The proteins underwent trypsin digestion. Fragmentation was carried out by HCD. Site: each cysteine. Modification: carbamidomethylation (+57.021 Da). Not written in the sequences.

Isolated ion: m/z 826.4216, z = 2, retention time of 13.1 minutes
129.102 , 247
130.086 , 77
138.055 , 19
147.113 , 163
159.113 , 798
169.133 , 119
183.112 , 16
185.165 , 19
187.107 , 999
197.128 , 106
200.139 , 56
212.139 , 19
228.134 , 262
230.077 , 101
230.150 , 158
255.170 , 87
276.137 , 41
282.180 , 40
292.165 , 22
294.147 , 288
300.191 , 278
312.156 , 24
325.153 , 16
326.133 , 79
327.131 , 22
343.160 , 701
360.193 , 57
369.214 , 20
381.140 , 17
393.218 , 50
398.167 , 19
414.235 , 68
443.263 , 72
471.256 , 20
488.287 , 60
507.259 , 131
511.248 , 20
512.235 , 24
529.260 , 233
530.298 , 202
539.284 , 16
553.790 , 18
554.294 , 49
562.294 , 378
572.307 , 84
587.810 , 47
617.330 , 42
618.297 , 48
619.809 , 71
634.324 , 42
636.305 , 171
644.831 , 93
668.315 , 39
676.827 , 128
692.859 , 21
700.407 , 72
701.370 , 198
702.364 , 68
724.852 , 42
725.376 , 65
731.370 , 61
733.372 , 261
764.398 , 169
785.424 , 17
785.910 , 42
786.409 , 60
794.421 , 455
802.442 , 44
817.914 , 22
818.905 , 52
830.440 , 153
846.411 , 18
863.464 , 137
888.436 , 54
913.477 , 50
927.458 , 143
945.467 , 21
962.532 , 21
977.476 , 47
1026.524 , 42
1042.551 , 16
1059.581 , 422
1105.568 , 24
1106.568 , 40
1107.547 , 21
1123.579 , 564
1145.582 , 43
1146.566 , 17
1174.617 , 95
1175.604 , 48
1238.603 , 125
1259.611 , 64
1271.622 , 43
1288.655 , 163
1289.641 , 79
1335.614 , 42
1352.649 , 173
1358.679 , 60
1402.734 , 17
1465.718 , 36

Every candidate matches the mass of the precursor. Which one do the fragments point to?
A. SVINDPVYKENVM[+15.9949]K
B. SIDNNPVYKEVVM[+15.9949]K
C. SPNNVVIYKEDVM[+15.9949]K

The peptide is SVINDPVYKENVM[+15.9949]K (A). b and y ions with a match: 25 for A, 5 for B and 5 for C.

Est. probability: 0.99
Annotation: 129.102 is y1-H2O | 130.086 is y1-NH3 | 147.113 is y1 | 159.113 is a2 | 169.133 is internal PV-CO | 187.107 is b2 | 197.128 is internal PV | 200.139 is internal IN-CO | 228.134 is internal IN | 230.077 is internal ND | 230.150 is y2-CH4SO | 276.137 is y2-H2O | 282.180 is b3-H2O | 292.165 is internal YK | 294.147 is y2 | 300.191 is b3 | 312.156 is internal DPV | 327.131 is internal NDP | 343.160 is internal IND | 360.193 is internal PVY | 393.218 is y3 | 414.235 is b4 | 443.263 is y4-CH4SO | 471.256 is internal KENV | 488.287 is internal PVYK | 507.259 is y4 | 511.248 is b5-H2O | 512.235 is b5-NH3 | 529.260 is b5 | 530.298 is y9-CH4SO(2+) | 562.294 is y9(2+) | 572.307 is y5-CH4SO | 587.810 is y10-CH4SO(2+) | 617.330 is internal PVYKE | 618.297 is y5-H2O | 619.809 is y10(2+) | 636.305 is y5 | 644.831 is y11-CH4SO(2+) | 668.315 is y11-NH3(2+) | 676.827 is y11(2+) | 701.370 is y12-CH4SO(2+) | 724.852 is y12-NH3(2+) | 725.376 is b7 | 731.370 is internal PVYKEN | 733.372 is y12(2+) | 764.398 is y6 | 794.421 is parent-CH4SO(2+) | 817.914 is parent-NH3(2+) | 863.464 is y7-CH4SO | 888.436 is b8 | 927.458 is y7 | 962.532 is y8-CH4SO | 1026.524 is y8 | 1059.581 is y9-CH4SO | 1105.568 is y9-H2O | 1106.568 is y9-NH3 | 1123.579 is y9 | 1145.582 is b10 | 1238.603 is y10 | 1259.611 is b11 | 1288.655 is y11-CH4SO | 1335.614 is y11-NH3 | 1352.649 is y11 | 1358.679 is b12 | 1465.718 is y12